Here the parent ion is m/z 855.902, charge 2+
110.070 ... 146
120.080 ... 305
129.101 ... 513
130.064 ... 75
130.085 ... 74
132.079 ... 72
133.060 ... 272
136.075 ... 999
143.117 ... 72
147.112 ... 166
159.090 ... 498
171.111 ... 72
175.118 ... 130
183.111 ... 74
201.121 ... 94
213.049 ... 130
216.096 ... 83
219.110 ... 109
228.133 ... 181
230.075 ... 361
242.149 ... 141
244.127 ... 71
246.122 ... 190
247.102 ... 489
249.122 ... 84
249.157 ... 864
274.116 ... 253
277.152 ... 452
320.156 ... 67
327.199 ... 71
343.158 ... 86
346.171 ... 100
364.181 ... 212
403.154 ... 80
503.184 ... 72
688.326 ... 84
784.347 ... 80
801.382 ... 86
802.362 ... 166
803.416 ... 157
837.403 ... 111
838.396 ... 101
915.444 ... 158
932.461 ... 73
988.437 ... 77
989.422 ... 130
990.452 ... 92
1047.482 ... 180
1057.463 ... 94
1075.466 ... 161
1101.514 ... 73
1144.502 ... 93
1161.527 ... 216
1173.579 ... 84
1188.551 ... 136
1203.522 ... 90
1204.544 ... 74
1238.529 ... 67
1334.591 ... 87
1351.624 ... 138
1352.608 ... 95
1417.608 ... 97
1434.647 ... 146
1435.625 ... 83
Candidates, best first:
- LYSWNDESDKLINN (0.99)
Mods: none
Formula: C75H111N19O27
Calculated monoisotopic mass: 1709.7897 Da
Matched intensity: 60%
Neutral mass: 1709.789 Da
Annotation: y1 133.060 | imm. Y 136.075 | imm. W 159.090 | int IN 228.133 | y2-NH3 230.075 | int DK 244.127 | int SW-CO 246.122 | y2 247.102 | a2 249.157 | int SW 274.116 | b2 277.152 | y3-NH3 343.158 | b3-H2O 346.171 | b3 364.181 | int SWND 503.184 | y7 803.416 | y8-NH3 915.444 | y8 932.461 | y9 1047.482 | y10-NH3 1144.502 | y10 1161.527 | b10 1238.529 | b11-NH3 1334.591 | b11 1351.624 | y12-NH3 1417.608 | y12 1434.647

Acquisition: Ex vivo fecal microbiota cultured with drugs; proteins trypsin-digested; label-free nanoLC-MS/MS on C18 tip column, 1 h gradient, Orbitrap Exploris 480, DDA top-15 HCD. Recorded for this sample: organism: human gut metagenome; material: feces (ex vivo cultured gut microbiota). Protease used: trypsin. Tandem mass spectra were obtained on Orbitrap Exploris 480 by means of HCD fragmentation.